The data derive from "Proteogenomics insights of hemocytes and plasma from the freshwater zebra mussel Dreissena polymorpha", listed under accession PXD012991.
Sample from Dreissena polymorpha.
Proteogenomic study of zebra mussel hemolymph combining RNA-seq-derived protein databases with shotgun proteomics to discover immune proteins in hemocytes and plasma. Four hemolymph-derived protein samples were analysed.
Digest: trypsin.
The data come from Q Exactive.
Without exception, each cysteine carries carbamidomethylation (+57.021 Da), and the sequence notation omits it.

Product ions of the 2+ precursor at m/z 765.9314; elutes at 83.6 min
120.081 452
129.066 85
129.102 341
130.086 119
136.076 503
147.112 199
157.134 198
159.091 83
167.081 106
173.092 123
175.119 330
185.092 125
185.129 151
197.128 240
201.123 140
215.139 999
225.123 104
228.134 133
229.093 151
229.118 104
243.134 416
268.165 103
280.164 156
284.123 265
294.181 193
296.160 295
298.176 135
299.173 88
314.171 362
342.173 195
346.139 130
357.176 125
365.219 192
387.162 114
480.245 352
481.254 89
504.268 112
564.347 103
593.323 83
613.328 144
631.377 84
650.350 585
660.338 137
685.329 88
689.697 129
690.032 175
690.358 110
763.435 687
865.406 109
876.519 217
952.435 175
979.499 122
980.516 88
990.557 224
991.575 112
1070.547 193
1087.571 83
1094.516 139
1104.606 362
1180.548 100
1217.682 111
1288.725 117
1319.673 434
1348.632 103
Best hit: EIALNNILGIDAFK (prob. 99%)
Modifications: none; Elemental formula: C70H115N17O21; Calculated mass: 1529.8453 Da; Precursor mass error: +1.9 ppm; Matched intensity: 58%; Bond coverage: 12 of 13; Protein: protein kinase C (DPMN_096446, A0A9D4L9S1); Precursor neutral mass: 1529.848 Da; Order taken from the database: E1-I2
Ions assigned:
120.081 452 imm(F)
129.066 85 none
129.102 341 y1-H2O+
130.086 119 y1-NH3+
136.076 503 none
147.112 199 y1+
157.134 198 IA-CO internal
159.091 83 none
167.081 106 none
173.092 123 none
175.119 330 none
185.092 125 none
185.129 151 IA internal
197.128 240 none
201.123 140 ID-CO internal
215.139 999 a2+
225.123 104 b2-H2O+
228.134 133 LN internal
229.093 151 NN internal
229.118 104 ID internal
243.134 416 b2+
268.165 103 none
280.164 156 none
284.123 265 none
294.181 193 y2+
296.160 295 b3-H2O+
298.176 135 none
299.173 88 ALN internal
314.171 362 b3+
342.173 195 none
346.139 130 none
357.176 125 GIDA internal
365.219 192 y3+
387.162 114 none
480.245 352 y4+
481.254 89 none
504.268 112 none
564.347 103 none
593.323 83 y5+
613.328 144 none
631.377 84 none
650.350 585 y6+
660.338 137 none
685.329 88 none
689.697 129 none
690.032 175 none
690.358 110 none
763.435 687 y7+
865.406 109 none
876.519 217 y8+
952.435 175 none
979.499 122 none
980.516 88 none
990.557 224 y9+
991.575 112 none
1070.547 193 none
1087.571 83 y10-NH3+
1094.516 139 none
1104.606 362 y10+
1180.548 100 none
1217.682 111 y11+
1288.725 117 y12+
1319.673 434 none
1348.632 103 none